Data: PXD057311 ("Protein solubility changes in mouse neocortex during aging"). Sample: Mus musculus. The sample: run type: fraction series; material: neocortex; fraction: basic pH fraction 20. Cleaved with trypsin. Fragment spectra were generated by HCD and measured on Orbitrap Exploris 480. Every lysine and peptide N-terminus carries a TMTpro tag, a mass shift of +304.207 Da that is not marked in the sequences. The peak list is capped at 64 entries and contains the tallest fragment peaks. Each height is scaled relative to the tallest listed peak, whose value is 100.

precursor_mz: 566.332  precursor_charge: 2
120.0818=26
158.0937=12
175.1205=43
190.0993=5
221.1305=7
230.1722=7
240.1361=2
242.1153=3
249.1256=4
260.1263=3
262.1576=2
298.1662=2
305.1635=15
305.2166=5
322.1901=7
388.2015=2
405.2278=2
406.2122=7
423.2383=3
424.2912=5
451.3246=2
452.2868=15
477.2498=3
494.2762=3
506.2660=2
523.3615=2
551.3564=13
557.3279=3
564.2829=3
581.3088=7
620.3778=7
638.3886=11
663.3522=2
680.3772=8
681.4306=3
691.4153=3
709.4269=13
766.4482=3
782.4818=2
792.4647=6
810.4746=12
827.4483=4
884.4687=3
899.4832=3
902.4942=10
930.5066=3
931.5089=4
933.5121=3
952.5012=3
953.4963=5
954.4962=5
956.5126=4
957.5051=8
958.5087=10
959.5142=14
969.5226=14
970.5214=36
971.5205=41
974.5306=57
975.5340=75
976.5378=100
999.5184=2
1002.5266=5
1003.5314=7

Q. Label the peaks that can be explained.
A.
- 175.1205: y1
- 120.0818: imm. F
- 452.2868: b1
- 305.1635: y2-NH3
- 709.4269: b4
- 551.3564: b2
- 810.4746: b5
- 158.0937: y1-NH3
- 638.3886: b3
- 680.3772: y6
- 581.3088: y5
- 620.3778: b3-H2O
- 406.2122: y3-NH3
- 322.1901: y2
- 792.4647: b5-H2O
- 424.2912: a1
- 305.2166: tag ion
- 242.1153: internal-SAT-H2O
- 477.2498: y4-NH3
- 494.2762: y4
- 691.4153: b4-H2O
- 557.3279: p-H2O^2
- 681.4306: a4
- 423.2383: y3
- 564.2829: y5-NH3
- 260.1263: internal-SAT
- 782.4818: a5
- 523.3615: a2
- 663.3522: y6-NH3
- 405.2278: y3-H2O

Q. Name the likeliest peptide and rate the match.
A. FVSATFR (firm)

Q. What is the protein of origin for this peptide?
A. Arsenite methyltransferase (As3mt, Q91WU5), residues 253 to 259.

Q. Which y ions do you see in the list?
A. y1, y2, y3, y4, y5 and y6.

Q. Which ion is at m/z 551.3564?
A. m/z 551.3564 represents b2, namely the first 2 residues (FV), charge 1+.